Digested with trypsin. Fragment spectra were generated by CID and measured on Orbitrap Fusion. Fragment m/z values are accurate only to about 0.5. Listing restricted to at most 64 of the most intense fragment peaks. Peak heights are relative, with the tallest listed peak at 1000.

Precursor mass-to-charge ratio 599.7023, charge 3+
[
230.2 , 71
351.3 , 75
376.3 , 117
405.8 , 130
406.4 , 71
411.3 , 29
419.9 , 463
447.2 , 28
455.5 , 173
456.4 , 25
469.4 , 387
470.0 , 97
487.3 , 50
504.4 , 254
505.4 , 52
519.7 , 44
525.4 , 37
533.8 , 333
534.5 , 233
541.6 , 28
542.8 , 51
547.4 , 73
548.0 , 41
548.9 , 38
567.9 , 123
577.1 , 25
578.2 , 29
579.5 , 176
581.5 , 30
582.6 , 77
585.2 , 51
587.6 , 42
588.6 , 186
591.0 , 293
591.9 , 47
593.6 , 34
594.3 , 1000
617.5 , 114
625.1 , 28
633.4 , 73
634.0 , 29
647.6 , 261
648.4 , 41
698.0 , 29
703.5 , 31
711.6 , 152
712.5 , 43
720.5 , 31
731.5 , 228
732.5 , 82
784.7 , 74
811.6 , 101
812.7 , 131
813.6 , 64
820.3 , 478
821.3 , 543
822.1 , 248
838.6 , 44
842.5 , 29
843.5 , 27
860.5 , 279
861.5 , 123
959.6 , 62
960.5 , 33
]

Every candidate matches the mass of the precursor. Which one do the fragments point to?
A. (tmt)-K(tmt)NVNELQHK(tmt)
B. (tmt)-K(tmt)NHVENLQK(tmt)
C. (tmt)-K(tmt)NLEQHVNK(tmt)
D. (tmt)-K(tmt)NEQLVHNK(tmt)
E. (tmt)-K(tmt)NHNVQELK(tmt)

It's B: (tmt)-K(tmt)NHVENLQK(tmt).

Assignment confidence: 99%
Fragment ions: 351.3 b2++ | 376.3 y1 | 419.9 b3++ | 469.4 b4++ | 487.3 y2-NH3 | 504.4 y2 | 505.4 y2 isotope | 533.8 b5++ | 591.0 b6++ | 617.5 y3 | 647.6 b7++ | 711.6 b8++ | 731.5 y4 | 732.5 y4 isotope | 838.6 b3 | 860.5 y5 | 861.5 y5 isotope | 959.6 y6 | 960.5 y6 isotope